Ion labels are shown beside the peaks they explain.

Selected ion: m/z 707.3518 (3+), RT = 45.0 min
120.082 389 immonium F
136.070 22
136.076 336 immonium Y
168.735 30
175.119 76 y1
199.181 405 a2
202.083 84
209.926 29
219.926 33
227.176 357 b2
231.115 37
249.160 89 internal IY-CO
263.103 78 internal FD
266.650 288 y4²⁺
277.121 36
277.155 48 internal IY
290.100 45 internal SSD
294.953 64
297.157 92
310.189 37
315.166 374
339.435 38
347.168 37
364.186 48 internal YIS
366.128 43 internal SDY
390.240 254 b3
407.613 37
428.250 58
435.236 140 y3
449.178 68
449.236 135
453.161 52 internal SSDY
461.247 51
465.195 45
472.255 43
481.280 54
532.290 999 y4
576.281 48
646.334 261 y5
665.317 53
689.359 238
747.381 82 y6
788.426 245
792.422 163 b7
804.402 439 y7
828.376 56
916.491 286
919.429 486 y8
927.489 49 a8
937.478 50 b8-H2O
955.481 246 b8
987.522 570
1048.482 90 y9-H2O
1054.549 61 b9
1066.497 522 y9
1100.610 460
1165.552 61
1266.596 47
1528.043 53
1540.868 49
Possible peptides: {"LIYISSDYVFDGTNPPYR": "99%"}
Molecular formula: C99H142N22O30
Precursor mass error: +3.5 ppm
Precursor neutral mass: 2119.034 Da
Order not fixed by the main ion series: I4-D7, P16-Y17

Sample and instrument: Species: Homo sapiens. Fragmentation by HCD.